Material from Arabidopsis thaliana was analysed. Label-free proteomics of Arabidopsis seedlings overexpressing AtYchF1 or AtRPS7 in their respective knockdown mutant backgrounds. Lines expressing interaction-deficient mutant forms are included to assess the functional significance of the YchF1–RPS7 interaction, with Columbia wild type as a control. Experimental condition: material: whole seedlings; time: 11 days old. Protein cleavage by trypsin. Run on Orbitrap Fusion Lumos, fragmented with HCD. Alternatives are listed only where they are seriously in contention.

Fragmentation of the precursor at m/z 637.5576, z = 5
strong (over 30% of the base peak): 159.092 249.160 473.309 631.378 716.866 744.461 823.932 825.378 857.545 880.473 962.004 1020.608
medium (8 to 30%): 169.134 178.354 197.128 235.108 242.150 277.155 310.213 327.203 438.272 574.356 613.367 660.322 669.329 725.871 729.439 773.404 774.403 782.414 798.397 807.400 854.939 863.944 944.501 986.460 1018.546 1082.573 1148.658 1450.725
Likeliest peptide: YLASDHFTLVDLHTIPVIQYLLGTPTKK
ID confidence: highly likely, 90%
Runners-up: -
PTMs: none
Precursor mass error: +4.3 ppm
Protein's organism: Arabidopsis thaliana
Identified fragments:
internal-PV-CO	169.134
internal-PV	197.128
internal-IQ	242.150
a2	249.160
b2	277.155
internal-IPV	310.213
internal-PTK	327.203
internal-PVIQ	438.272
y4	473.309
y5	574.356
y6-H2O	613.367
y6	631.378
y13++	729.439
y7	744.461
b14-H2O++	798.397
b14++	807.400
b15-H2O++	854.939
y8	857.545
b15++	863.944
b17++	962.004
b18++	1018.546
y9	1020.608
b19++	1082.573
y10	1148.658